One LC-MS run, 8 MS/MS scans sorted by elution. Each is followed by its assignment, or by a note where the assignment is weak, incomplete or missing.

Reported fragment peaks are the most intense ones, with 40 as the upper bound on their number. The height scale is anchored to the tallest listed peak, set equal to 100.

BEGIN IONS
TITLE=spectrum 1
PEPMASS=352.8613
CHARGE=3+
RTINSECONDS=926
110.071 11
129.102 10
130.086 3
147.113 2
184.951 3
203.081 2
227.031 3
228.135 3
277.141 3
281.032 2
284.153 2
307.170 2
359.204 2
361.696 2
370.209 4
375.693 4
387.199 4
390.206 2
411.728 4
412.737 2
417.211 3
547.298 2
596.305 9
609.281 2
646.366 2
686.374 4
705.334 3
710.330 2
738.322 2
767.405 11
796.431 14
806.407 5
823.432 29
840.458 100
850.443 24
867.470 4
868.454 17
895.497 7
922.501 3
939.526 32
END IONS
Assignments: 110.071 -> immonium H, 277.141 -> b2-NH3+, 307.170 -> b4++, 375.693 -> b6-NH3++, 596.305 -> b4-NH3+, 767.405 -> b6+, 840.458 -> a7+, 850.443 -> b7-H2O+, 868.454 -> b7+
ID: HRYRPGTVA
Confidence in the match: probable
Formula: C46H73N17O12
Observed mass: 1055.562 Da

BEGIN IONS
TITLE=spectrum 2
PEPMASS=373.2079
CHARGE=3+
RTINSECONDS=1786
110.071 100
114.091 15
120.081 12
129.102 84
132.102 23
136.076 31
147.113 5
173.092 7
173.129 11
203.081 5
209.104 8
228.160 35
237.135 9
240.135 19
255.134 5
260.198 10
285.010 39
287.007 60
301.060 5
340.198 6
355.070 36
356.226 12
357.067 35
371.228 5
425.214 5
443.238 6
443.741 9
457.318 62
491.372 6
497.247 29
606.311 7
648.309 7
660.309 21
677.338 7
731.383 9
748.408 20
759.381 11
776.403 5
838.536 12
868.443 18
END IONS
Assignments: -
ID: unknown
Observed mass: 1116.602 Da

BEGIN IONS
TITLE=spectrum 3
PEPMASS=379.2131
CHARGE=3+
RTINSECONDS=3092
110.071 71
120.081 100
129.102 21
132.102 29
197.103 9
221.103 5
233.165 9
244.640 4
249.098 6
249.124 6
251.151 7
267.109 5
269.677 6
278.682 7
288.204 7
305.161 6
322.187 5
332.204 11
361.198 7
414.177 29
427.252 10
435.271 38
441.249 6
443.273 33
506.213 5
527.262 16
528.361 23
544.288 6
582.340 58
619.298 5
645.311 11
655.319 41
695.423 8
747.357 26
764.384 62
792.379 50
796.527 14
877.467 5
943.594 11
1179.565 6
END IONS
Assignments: 110.071 -> immonium H, 120.081 -> immonium F, 132.102 -> y1+, 249.098 -> int(EH-H2O), 249.124 -> a2+, 251.151 -> int(HI), 267.109 -> int(EH), 414.177 -> b3+, 527.262 -> b4+, 655.319 -> b5+, 764.384 -> a6+, 792.379 -> b6+
ID: FEHIQHIVI
Confidence in the match: probable
Formula: C54H82N14O13
Observed mass: 1134.617 Da
Likely also present: GRTKIFIRF (3+), giving 322.187 -> y2+, 435.271 -> y3+, 443.273 -> b4+, 582.340 -> y4+, 695.423 -> y5+

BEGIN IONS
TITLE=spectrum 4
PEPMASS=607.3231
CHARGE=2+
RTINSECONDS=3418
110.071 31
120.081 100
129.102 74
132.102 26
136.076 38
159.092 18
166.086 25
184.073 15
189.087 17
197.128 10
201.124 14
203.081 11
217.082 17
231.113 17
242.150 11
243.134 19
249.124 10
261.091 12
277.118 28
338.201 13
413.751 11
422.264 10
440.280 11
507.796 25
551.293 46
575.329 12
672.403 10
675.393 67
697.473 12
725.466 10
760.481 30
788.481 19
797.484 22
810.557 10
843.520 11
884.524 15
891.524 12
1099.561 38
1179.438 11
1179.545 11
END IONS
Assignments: 120.081 -> immonium F, 166.086 -> y1+, 277.118 -> y2-H2O+, 338.201 -> b5++, 675.393 -> b5+, 760.481 -> a6+, 788.481 -> b6+
ID: KRKFDIMEF
Confidence in the match: favoured
Observed mass: 1212.632 Da

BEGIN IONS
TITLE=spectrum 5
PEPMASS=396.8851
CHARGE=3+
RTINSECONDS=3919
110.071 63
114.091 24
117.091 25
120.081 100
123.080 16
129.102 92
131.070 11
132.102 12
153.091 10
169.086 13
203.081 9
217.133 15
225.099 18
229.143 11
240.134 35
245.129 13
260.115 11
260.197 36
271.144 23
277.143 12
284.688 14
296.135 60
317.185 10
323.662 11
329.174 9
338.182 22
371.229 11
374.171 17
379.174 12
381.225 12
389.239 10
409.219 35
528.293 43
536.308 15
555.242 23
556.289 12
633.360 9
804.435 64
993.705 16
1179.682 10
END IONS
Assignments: 114.091 -> y1-H2O+, 132.102 -> y1+, 203.081 -> b2+, 317.185 -> y6++, 329.174 -> b6++, 381.225 -> y7++, 528.293 -> a5+, 556.289 -> b5+, 633.360 -> y6+
ID: MAPQKTKQGSL
Confidence in the match: favoured
Observed mass: 1187.633 Da

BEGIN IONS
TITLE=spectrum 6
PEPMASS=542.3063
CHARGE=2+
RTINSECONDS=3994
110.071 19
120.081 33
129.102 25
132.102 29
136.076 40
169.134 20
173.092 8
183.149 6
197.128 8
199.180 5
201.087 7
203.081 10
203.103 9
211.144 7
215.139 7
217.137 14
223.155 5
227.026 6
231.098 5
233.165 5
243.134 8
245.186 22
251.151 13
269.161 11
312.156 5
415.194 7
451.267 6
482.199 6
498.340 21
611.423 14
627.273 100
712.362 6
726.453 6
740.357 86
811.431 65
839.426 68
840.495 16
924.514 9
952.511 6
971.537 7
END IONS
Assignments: 132.102 -> y1+, 245.186 -> y2+, 415.194 -> b3+, 627.273 -> b5+, 712.362 -> a6+, 740.357 -> b6+, 811.431 -> a7+, 839.426 -> b7+, 924.514 -> a8+, 952.511 -> b8+
ID: REEPDLVLL
Confidence in the match: probable
Formula: C48H82N12O16
Protein's organism: Homo sapiens
Observed mass: 1082.598 Da

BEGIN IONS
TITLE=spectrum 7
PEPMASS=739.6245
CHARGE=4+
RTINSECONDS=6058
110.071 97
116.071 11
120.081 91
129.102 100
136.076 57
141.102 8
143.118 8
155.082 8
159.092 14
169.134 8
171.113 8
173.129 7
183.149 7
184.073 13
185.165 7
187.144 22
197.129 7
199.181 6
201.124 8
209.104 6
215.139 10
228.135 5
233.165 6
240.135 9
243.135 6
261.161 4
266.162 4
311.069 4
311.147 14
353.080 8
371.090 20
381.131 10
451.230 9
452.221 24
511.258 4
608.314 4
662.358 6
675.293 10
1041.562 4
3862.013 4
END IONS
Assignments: -
ID: no peptide assigned
Observed mass: 2954.469 Da

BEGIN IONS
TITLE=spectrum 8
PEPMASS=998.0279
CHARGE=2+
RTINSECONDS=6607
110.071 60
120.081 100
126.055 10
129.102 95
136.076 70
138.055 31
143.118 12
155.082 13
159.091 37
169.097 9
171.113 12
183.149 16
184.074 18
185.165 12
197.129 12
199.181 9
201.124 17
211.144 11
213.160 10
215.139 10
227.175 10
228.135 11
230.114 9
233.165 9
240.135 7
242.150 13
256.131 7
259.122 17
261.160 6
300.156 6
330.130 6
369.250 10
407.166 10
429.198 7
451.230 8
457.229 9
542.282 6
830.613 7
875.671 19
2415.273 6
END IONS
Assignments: -
ID: unidentified
Observed mass: 1994.041 Da

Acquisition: organism=Homo sapiens. Conditions of this sample: material: lung tumor tissue; clinical group: non-small cell lung carcinoma; extract: MHC class I immunoprecipitation (W6/32), eluted peptides. The peptides were measured without protease digestion. Instrument: orbitrap.